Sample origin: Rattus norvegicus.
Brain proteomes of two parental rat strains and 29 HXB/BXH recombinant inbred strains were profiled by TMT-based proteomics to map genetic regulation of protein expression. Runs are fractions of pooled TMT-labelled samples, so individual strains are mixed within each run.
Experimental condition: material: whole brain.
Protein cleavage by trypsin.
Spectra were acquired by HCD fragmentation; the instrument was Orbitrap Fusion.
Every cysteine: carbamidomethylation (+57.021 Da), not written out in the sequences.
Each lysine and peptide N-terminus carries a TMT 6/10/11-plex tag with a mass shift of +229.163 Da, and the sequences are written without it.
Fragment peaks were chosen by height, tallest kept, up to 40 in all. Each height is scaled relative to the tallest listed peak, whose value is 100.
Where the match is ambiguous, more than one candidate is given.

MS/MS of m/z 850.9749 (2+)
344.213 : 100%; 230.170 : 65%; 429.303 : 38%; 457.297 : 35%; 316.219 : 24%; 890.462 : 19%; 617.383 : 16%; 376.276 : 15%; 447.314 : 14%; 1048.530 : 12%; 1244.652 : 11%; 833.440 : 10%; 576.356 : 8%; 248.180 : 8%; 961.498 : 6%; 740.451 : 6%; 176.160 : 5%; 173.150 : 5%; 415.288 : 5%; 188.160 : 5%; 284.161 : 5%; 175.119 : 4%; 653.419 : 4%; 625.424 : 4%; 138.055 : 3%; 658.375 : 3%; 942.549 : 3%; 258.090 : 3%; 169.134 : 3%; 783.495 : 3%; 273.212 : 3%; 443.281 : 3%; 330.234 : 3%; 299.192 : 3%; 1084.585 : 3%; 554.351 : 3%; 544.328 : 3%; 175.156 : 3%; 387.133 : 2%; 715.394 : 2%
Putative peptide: NIPVSAGPCEAK - near certain
Elemental formula: C68[13C]8H127N17[15N]2O22S
Calculated monoisotopic mass: 1699.9333 Da
Mass error: +1.2 ppm
Source protein: phosphatidylinositol-3,4,5-trisphosphate 5-phosphatase (Inpp5d, F1M981)
Taxon: Rattus norvegicus
Stretches of unproven order: P8-C9
Interpreted peaks: 230.170 -> intact tag; 258.090 -> internal PC; 284.161 -> internal PVS; 316.219 -> a1; 344.213 -> b1; 376.276 -> y1; 387.133 -> internal PCE; 429.303 -> a2; 447.314 -> y2; 457.297 -> b2; 554.351 -> b3; 576.356 -> y3; 625.424 -> a4; 653.419 -> b4; 740.451 -> b5; 833.440 -> y5; 890.462 -> y6; 961.498 -> y7; 1048.530 -> y8; 1244.652 -> y10